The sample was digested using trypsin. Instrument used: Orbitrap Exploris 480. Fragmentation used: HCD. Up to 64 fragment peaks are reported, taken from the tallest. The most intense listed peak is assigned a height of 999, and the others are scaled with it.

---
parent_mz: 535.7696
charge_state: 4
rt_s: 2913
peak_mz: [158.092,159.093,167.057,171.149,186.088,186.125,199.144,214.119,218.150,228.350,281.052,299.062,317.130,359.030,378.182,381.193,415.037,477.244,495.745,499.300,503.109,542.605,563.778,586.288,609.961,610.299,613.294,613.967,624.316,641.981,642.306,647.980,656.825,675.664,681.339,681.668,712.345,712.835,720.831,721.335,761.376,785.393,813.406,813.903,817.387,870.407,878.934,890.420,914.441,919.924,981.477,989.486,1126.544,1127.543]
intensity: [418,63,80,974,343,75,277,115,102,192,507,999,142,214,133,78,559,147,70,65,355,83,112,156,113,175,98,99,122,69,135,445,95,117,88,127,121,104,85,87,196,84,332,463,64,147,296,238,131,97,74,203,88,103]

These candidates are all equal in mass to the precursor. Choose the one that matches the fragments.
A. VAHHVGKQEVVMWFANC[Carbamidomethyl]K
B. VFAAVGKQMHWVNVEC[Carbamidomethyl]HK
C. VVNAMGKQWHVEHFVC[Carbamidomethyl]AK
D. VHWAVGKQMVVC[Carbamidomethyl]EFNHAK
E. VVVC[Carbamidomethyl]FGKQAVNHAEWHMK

Answer: C

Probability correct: 0.99
Ion assignments:
m/z 171.149: a2
m/z 813.903: y13(2+) 13C
m/z 647.980: y16(3+)
m/z 158.092: NA-28 internal
m/z 186.088: NA internal
m/z 813.406: y13(2+)
m/z 878.934: y14(2+)
m/z 199.144: b2
m/z 890.420: y7
m/z 989.486: y8
m/z 761.376: y6
m/z 610.299: y15(3+) 13C
m/z 586.288: y14(3+)
m/z 477.244: y4
m/z 870.407: y14-17(2+)
m/z 317.130: NAM internal
m/z 378.182: y3
m/z 914.441: y15(2+)
m/z 624.316: y5
m/z 214.119: VN internal
m/z 609.961: y15(3+)
m/z 563.778: y9(2+)
m/z 1127.543: y9 13C
m/z 218.150: y2
m/z 656.825: y10(2+)
m/z 681.339: b12-18(2+)
m/z 1126.544: y9
m/z 542.605: y13(3+)
m/z 381.193: y6(2+)
m/z 186.125: GK internal
m/z 159.093: immonium W